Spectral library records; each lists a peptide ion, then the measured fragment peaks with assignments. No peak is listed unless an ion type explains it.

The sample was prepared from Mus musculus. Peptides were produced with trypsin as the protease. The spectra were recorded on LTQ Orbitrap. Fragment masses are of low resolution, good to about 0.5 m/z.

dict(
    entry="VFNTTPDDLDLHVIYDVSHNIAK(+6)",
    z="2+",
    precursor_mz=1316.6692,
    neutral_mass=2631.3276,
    mzs=[545.32, 774.52, 872.38, 889.65, 1035.84, 1052.45, 1086.20, 1136.90, 1165.58, 1193.95, 1205.37, 1240.90, 1264.80, 1368.64, 1401.75, 1467.72, 1468.71, 1514.80, 1515.82, 1580.80, 1581.80, 1629.88, 1742.94, 1743.95, 1857.96, 1858.81, 1859.89, 1958.03, 1959.03],
    intensities=[162, 535, 202, 175, 989, 483, 160, 185, 826, 304, 585, 845, 316, 282, 443, 585, 324, 999, 457, 430, 212, 177, 595, 695, 362, 873, 418, 250, 169],
    annotation=["b5-H2O+", "y7+", "b8-H2O+", "y8+", "y18++", "y9+", "y19++", "y20++", "y10+", "y21++", "b21++", "b22++", "y11+", "b12+", "y12+", "b13+", "b13+ iso1", "y13+", "y13+ iso1", "b14+", "b14+ iso1", "y14+", "y15+", "b15+", "y16+", "b16+", "b16+ iso1", "b17+", "b17+ iso1"]
)
Match confidence: very strong, 99%

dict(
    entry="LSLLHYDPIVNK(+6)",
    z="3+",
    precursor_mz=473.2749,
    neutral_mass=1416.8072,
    mzs=[173.12, 201.17, 366.29, 421.72, 427.69, 496.35, 552.73, 576.43, 609.51, 652.86, 842.39],
    intensities=[31, 54, 49, 77, 50, 125, 194, 153, 999, 548, 29],
    annotation=["a2+", "b2+", "y3+", "b7++", "y7++", "y8++", "y9++", "y5+", "y10++", "y11++", "b7+"]
)
Match confidence: very strong, 99%

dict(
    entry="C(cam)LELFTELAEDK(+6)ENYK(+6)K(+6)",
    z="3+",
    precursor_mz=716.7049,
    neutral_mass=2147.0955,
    mzs=[246.16, 274.20, 403.20, 404.31, 414.46, 628.51, 692.85, 743.51, 816.87, 827.52, 873.80, 929.33, 938.33],
    intensities=[55, 54, 65, 18, 28, 24, 22, 159, 190, 18, 327, 190, 999],
    annotation=["a2+", "b2+", "b3+", "b3+ iso1", "y6++", "y10++", "y11++", "y12++", "y13++", "y6+", "y14++", "y15-H2O++ or y15-NH3++", "y15++"]
)
Match confidence: very strong, 99%

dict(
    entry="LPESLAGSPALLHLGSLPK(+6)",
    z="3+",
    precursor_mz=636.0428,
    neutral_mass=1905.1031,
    mzs=[507.30, 576.42, 598.34, 683.76, 740.43, 757.51, 784.04, 848.58],
    intensities=[119, 151, 999, 595, 177, 184, 265, 401],
    annotation=["y5+", "y11++", "y18+++", "y14++", "y15++ or y7-NH3+", "y7+", "y16++", "y17++"]
)
Match confidence: very strong, 99%